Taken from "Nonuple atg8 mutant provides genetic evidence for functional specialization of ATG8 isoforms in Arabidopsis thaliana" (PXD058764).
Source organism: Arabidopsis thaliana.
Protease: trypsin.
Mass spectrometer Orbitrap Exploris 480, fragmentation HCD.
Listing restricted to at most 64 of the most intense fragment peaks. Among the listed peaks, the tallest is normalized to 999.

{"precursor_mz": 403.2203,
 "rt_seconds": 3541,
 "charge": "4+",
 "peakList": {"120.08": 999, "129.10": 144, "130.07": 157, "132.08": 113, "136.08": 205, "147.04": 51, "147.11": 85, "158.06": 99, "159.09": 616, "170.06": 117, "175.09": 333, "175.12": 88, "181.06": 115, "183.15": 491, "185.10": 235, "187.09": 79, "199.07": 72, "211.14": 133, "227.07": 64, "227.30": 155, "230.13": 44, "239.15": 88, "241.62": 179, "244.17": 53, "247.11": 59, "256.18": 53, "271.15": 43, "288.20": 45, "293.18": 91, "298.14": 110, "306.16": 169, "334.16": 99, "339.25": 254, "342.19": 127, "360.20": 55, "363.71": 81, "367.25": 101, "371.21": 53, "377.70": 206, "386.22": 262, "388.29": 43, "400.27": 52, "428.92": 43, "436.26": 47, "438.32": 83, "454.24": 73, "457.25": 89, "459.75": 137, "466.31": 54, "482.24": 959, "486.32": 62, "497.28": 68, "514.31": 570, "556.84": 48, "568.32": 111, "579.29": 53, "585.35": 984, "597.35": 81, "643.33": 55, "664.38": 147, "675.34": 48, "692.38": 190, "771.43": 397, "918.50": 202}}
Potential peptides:
1. (pyro)-EDVRPIFWANRPK, leaning
Interpreted peaks:
imm F 120.08
y1-H2O 129.10
y1 147.11
imm W 159.09
int PI-CO 183.15
a2 199.07
int PI 211.14
b2 227.07
b4^2+ 241.62
y2 244.17
int VR 256.18
int NR 271.15
y5^2+ 293.18
a3 298.14
int FW-CO 306.16
int FW 334.16
int ANR 342.19
int RPI 367.25
int DVR 371.21
y6-NH3^2+ 377.70
y6^2+ 386.22
y3 400.27
y10^3+ 428.92
a4 454.24
y7^2+ 459.75
int VRPI 466.31
b4 482.24
y4-NH3 497.28
y4 514.31
y5-NH3 568.32
b5 579.29
y5 585.35
a6 664.38
b6 692.38
y6 771.43
y7 918.50